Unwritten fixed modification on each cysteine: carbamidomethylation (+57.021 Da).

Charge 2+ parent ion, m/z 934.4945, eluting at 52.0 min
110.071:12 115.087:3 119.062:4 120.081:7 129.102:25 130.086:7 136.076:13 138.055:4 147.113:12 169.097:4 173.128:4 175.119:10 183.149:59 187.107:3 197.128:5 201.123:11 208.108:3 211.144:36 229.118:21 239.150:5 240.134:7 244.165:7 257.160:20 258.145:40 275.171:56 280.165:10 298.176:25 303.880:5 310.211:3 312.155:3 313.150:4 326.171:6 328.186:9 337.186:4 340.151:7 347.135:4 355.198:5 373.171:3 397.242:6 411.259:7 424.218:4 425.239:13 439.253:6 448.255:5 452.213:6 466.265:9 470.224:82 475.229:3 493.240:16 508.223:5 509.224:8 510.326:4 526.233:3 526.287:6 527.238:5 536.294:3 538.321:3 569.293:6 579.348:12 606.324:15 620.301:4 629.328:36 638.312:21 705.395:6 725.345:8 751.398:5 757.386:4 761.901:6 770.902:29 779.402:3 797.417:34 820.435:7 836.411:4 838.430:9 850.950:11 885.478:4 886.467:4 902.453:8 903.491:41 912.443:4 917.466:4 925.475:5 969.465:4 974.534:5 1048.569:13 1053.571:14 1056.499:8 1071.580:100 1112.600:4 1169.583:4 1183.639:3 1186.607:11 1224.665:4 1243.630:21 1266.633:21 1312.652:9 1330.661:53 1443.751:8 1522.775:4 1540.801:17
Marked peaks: {"y1": 147.113, "y2": 275.171, "y3": 493.240, "y4": 606.324, "y5": 705.395, "y7": 903.491, "y8": 974.534, "y9": 1071.580, "y9++": 536.294, "y10": 1186.607, "y11": 1243.630, "y12": 1330.661, "y13": 1443.751, "y14": 1540.801, "y14++": 770.902, "y15++": 820.435, "b2": 229.118, "b3": 328.186, "b4": 425.239, "b5": 538.321, "y1-H2O": 129.102, "y1-NH3": 130.086, "y2-H2O": 257.160, "y2-NH3": 258.145, "y3-H2O": 475.229, "y7-H2O": 885.478, "y7-NH3": 886.467, "y9-H2O": 1053.571, "y10-NH3": 1169.583, "y12-H2O": 1312.652, "y14-H2O": 1522.775, "y14-H2O++": 761.901, "a2": 201.123, "a4": 397.242, "a5": 510.326, "int PA": 169.097, "int PI-CO": 183.149, "int VP": 197.128, "int PI": 211.144, "int PIS-H2O": 280.165, "int PIS": 298.176, "int VPI": 310.211, "int DVP": 312.155, "int W(+31.99)Q": 347.135, "int PISG": 355.198, "int ISGD": 373.171, "int PTVI": 411.259, "int PAPTV": 466.265, "int PISGD": 470.224, "int PAPTVI": 579.348, "int PTVIW(+31.99)": 629.328, "int PTVIW(+31.99)Q": 757.386}
Peptide matches:
  LDVPISGDPAPTVIW(+31.99)QK (90%)
PTMs: dioxidation on W15
Explained intensity: 73%
Cleavages seen: 14 of 16
Order taken from the database: L1-D2, P11-T12

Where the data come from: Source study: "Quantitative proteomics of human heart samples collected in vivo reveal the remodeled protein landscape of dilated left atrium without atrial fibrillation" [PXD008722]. Material from Homo sapiens was analysed. Enzyme: trypsin. Spectra were recorded on Q Exactive using HCD fragmentation.